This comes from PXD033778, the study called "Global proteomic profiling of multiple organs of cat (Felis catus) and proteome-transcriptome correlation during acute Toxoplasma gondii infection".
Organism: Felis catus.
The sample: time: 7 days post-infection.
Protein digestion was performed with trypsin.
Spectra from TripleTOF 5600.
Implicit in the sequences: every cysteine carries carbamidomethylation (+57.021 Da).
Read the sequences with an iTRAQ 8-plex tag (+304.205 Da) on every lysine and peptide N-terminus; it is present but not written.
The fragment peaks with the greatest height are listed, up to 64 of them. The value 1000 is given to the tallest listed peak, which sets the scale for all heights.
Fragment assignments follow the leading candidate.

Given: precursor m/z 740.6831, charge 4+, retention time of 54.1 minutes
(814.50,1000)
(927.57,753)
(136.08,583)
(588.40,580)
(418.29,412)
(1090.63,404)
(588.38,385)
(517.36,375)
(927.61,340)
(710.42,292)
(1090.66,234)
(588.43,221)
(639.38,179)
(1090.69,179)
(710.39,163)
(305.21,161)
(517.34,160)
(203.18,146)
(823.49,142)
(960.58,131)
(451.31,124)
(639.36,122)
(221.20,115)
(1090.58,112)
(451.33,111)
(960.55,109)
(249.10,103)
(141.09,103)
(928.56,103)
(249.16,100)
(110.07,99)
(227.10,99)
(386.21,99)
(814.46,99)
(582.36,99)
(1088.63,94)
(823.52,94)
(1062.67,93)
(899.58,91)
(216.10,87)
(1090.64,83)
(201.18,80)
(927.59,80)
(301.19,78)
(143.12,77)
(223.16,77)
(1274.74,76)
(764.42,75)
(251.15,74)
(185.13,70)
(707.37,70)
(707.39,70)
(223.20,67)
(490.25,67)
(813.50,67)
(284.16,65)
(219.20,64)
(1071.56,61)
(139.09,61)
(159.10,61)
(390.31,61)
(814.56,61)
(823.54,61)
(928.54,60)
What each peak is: 582.36 y2 | 639.38 y3 | 710.42 y4 | 823.49 y5 | 960.55 y6 | 1088.63 y7 | 418.29 b1 | 517.36 b2 | 588.40 b3 | 814.50 b5 | 927.59 b6 | 1090.64 b7 | 1274.74 b9 | 216.10 int(SGA) | 110.07 imm(H) | 136.08 imm(Y) | 305.21 intact tag
Peptide: IVAPELYIAVGISGAIQHLAGMK
P(correct): 0.99
Lower-ranked matches: none close
Chemical formula: C122[13C]14H227N33[15N]2O35S; Precursor mass error: -5.3 ppm; Backbone bonds with an ion: 13 of 22; Protein match: Electron transfer flavoprotein subunit alpha, mitochondrial (ETFA, A0ABI7Y222); Neutral mass: 2958.703 Da; Order not fixed by the main ion series: P4-E5, I8-A9, V10-I16, M22-K23